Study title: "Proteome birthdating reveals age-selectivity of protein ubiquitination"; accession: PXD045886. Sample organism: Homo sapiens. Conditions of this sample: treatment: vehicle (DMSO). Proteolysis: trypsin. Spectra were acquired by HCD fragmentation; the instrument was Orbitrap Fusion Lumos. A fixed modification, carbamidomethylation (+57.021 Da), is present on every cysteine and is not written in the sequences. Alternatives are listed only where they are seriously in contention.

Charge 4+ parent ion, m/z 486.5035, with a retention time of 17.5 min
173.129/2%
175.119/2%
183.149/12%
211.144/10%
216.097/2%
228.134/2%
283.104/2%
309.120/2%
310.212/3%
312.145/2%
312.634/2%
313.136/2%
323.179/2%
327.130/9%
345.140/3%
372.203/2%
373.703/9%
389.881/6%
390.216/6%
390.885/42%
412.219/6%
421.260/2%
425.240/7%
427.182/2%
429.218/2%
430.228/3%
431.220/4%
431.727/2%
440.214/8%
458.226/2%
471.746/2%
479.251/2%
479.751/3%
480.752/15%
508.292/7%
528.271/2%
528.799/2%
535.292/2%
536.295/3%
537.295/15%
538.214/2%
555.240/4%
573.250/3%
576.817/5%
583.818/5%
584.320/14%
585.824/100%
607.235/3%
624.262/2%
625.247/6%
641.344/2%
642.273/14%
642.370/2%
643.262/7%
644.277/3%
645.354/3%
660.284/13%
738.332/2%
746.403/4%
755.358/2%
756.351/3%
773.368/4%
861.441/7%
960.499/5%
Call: no confident match